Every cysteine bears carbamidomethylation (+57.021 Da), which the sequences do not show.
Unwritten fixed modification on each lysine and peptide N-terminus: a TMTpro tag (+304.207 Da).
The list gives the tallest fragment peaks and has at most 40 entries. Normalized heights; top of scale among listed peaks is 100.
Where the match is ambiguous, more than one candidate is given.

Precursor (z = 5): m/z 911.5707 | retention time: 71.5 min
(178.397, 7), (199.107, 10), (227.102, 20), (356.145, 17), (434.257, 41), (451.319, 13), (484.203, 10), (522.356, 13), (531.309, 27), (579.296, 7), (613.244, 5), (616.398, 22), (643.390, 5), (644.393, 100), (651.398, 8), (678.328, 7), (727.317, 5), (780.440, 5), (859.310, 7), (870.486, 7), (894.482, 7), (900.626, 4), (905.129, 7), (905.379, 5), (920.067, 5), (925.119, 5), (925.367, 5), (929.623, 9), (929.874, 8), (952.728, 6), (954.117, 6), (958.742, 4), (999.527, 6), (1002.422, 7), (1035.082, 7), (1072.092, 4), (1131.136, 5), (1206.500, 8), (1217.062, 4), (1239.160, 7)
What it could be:
* EPIPEEQEMDFRPVDEGEECS[Phospho]DS[Phospho]EGS[Phospho]HNEEAK: 0.65
Fragment assignments: 199.107 is internal-PE-CO, 227.102 is internal-PE, 356.145 is internal-PEE, 434.257 is b1, 451.319 is y1, 484.203 is internal-PEEQ, 522.356 is y2, 531.309 is b2, 579.296 is y8-H3PO4²⁺, 613.244 is internal-PEEQE, 616.398 is a3, 644.393 is b3, 651.398 is y3, 727.317 is y10-H3PO4²⁺, 780.440 is y4, 870.486 is b5, 894.482 is y5, 999.527 is b6

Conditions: Species sampled: Homo sapiens. Sample conditions: extract: phosphopeptide enrichment (Fe-NTA). The peptides result from digestion with trypsin. The instrument in this experiment was Orbitrap Fusion Lumos; ions were fragmented by HCD.